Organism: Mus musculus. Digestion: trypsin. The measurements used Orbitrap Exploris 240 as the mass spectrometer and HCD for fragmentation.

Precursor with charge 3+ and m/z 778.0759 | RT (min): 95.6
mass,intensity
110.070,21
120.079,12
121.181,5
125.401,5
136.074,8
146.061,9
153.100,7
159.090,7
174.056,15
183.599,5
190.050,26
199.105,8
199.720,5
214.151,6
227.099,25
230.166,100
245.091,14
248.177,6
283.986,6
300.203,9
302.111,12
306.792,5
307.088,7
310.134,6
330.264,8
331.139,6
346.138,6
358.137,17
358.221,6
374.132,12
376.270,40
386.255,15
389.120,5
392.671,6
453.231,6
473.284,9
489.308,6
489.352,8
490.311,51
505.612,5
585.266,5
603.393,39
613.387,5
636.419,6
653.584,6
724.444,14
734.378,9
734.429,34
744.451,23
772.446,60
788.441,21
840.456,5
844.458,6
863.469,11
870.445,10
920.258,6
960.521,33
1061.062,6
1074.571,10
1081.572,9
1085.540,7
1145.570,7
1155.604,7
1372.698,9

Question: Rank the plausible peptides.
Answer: [Acetyl]-MQLK[TMT6plex]PM[Oxidation]EINPEMLNK[TMT6plex] [high, 95%]

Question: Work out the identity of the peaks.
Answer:
376.27 y1
490.31 y2
603.39 y3
734.43 y4
863.47 y5
960.52 y6
1074.57 y7
174.06 b1
302.11 b2
772.45 b4
1145.57 b7
1372.70 b9
473.28 y2-NH3
1081.57 b7-CH4SO
146.06 a1
744.45 a4
358.14 internal-PEM
374.13 internal-PM[Oxidation]E
230.17 intact tag

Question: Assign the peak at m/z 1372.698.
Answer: m/z 1372.698 represents b9, namely the first 9 residues (MQLKPMEIN), charge 1+.

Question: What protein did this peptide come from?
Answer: Ubiquitin carboxyl-terminal hydrolase isozyme L1 (Uchl1, Q9R0P9), residues 1 to 15.